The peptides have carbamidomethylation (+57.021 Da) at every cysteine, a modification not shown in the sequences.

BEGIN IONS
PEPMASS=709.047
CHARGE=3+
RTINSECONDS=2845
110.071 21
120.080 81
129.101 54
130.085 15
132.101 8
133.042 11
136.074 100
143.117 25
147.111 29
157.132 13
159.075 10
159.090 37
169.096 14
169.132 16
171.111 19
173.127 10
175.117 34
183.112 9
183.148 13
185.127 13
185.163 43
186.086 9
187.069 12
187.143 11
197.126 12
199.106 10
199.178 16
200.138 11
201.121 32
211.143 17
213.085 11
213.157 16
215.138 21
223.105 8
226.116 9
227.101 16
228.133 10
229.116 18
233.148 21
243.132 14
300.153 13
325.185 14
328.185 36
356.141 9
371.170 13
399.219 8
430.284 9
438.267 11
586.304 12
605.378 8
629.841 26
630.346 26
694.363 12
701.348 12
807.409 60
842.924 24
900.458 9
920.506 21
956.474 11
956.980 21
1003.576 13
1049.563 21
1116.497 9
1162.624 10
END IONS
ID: LVDIAPEEPGAIDFIDRVR
P(correct): 0.99
Competing matches: nothing close
Formula: C95H153N25O30 | Matched intensity: 34% | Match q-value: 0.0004 | Residues whose order the peaks leave open: L1-V2, P6-E7, P9-D16, R17-V18
Annotated peaks: 175.117 (y1), 430.284 (y3), 629.841 (y11(2+)), 694.363 (y12(2+)), 807.409 (y14(2+)), 842.924 (y15(2+)), 956.980 (y17(2+)), 213.157 (b2), 328.185 (b3), 185.163 (a2), 226.116 (internal PGA), 300.153 (internal DIA), 356.141 (internal PEE), 399.219 (internal VDIA), 120.080 (imm(F)), 630.346 (y11(2+) isotope)

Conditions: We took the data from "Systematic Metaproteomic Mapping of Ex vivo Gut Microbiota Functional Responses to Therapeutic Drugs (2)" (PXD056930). Conditions of this sample: organism: human gut metagenome; material: feces (ex vivo cultured gut microbiota). Digest: trypsin. Mass spectrometer: Orbitrap Exploris 480. Fragmentation method: HCD.